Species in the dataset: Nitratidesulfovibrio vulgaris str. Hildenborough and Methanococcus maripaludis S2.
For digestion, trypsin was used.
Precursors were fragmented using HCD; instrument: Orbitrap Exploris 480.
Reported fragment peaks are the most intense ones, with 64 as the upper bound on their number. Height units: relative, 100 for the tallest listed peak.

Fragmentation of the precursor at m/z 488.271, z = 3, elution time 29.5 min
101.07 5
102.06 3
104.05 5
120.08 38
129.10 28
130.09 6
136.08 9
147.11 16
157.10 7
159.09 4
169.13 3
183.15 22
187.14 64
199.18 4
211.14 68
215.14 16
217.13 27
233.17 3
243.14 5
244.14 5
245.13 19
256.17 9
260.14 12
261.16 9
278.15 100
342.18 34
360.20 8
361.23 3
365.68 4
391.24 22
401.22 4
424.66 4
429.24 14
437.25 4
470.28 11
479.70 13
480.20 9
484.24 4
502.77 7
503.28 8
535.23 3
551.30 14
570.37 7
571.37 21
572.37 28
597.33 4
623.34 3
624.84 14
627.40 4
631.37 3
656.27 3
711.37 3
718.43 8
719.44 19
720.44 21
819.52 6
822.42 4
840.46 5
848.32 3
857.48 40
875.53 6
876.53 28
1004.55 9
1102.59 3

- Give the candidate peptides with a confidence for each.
  TLFPFPEKELNK, probability 0.99

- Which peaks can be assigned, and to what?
  a2 at 187.14, y7 at 857.48, F immonium at 120.08, internal-PFP at 342.18, y1-H2O at 129.10, b2 at 215.14, y1 at 147.11, y7 2+ at 429.24, y9 2+ at 551.30, y10 2+ at 624.84, y2 at 261.16, y8 at 1004.55, y4 at 503.28, y8 2+ at 502.77, y1-NH3 at 130.09, y4-H2O 2+ at 243.14, internal-PEKEL at 597.33, internal-PEKE at 484.24, y5 at 631.37, internal-PEKELN at 711.37, E immonium at 102.06

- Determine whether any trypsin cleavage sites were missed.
  No cut occurred after K8, so the count is 1.

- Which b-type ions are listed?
  b2.